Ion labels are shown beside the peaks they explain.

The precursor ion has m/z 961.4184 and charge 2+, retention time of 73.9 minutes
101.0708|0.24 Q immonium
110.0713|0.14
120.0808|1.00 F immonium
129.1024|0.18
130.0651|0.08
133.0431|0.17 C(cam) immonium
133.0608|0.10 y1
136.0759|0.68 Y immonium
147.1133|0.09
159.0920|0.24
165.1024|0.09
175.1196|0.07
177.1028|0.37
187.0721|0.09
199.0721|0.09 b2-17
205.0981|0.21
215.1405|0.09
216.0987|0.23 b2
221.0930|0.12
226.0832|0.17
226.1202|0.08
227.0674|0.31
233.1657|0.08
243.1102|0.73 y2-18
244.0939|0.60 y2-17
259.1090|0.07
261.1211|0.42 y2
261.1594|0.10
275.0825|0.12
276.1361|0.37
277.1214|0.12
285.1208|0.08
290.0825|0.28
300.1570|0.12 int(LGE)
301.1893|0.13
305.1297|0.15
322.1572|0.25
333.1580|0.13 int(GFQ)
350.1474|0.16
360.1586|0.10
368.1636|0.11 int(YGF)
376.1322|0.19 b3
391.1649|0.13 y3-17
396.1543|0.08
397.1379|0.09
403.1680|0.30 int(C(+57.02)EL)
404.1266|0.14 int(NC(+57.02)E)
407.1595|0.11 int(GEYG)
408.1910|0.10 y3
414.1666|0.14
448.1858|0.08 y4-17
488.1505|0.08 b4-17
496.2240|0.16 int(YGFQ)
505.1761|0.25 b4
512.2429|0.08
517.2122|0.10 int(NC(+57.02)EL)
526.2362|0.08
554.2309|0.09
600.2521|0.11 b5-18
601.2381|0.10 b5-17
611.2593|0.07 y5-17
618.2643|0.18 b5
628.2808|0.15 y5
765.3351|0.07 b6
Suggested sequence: TNC(+57.02)ELFETLGEYGFQN
Probability: 0.99
Formula: C84H120N20O30S; Mass error: +1.2 ppm; Matched intensity: 59%; Termini: one end was not made by the enzyme

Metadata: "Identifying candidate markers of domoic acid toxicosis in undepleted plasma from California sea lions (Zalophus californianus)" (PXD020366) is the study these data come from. Organism(s): Zalophus californianus. Plasma diluted, reduced (DTT), alkylated (chloroacetamide), LysC/trypsin digested, C18 spin-column cleanup; nanoLC C18 65 min gradient on Orbitrap Fusion Lumos, positive mode, data-dependent HCD, high-resolution MS1 and MS2, label-free MS1 quantification. Cleavage enzyme: trypsin. The instrument in this experiment was Orbitrap Fusion Lumos.